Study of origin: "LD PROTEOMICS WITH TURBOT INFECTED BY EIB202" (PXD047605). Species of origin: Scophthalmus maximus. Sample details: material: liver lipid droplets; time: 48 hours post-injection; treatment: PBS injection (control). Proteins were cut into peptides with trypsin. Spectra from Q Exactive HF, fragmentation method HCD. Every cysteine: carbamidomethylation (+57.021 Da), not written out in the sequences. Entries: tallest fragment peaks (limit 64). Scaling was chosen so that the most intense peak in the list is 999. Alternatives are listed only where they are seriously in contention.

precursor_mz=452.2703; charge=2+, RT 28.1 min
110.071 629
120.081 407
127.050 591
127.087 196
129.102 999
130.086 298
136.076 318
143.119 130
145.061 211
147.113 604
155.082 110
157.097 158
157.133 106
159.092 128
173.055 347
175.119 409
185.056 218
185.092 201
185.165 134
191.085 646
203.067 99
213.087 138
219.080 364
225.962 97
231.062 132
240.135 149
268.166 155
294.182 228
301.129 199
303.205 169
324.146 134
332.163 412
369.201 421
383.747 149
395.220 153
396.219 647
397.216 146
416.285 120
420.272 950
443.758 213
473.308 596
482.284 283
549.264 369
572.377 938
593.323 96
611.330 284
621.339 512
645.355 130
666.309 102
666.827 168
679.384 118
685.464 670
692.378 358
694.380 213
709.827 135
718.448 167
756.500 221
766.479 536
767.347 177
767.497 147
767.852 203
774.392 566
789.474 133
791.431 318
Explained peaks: y1 +K at 147.113, y3 +GV at 303.205, y4 +L at 416.285, y5 +G at 473.308, y6 +V at 572.377, y7 +L at 685.464, y8 +A at 756.500, b2 +M[+15.9949]A at 219.080, b3 +L at 332.163, y1-H2O at 129.102, y1-NH3 at 130.086, b2-CH4SO at 155.082, b3-CH4SO at 268.166, a2 at 191.085, prec-CH4SO^2+ at 420.272, prec-NH3^2+ at 443.758
Possible sequences:
- M[+15.9949]ALVGLGVK (confidence 99%)
Modified residues: oxidation on M1; Formula: C40H74N10O11S; Calculated mass: 902.5259 Da; Error: +0.1 ppm; Matched intensity: 39%; Stretches of unproven order: G7-V8
Another precursor seems to contribute: VGDDSAYHWYELGHR, charge 4, m/z 451.96; its peaks: b2 at 157.097, y1 at 175.119, y3 at 369.201, y4 at 482.284, y5 at 611.330, y6 at 774.392